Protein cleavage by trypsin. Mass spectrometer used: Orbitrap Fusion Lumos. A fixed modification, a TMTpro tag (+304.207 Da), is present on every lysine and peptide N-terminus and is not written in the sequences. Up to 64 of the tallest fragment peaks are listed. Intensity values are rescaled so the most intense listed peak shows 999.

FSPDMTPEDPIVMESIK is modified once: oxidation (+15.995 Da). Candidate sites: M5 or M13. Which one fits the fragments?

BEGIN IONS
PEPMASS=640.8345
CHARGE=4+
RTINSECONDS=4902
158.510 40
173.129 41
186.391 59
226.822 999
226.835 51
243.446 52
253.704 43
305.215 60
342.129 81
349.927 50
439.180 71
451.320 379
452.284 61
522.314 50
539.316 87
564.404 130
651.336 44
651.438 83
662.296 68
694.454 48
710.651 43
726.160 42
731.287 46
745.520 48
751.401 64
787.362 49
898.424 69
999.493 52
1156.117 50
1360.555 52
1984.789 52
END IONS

M5 bears the modification, and the peptide is FSPDM[Oxidation]TPEDPIVMESIK. ion(s): b5 at 898.424 and b6 at 999.493 | fits: M5 | does not fit: M13.

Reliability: strong
Competing matches: FSPDMTPEDPIVM[Oxidation]ESIK (very weak)
Fragment ions for the first candidate: 305.215 is cleaved tag, 342.129 is internal-PED, 439.180 is internal-PEDP, 451.320 is y1, 452.284 is b1, 539.316 is b2, 564.404 is y2, 651.336 is internal-PEDPIV, 651.438 is y3, 751.401 is b4, 898.424 is b5, 999.493 is b6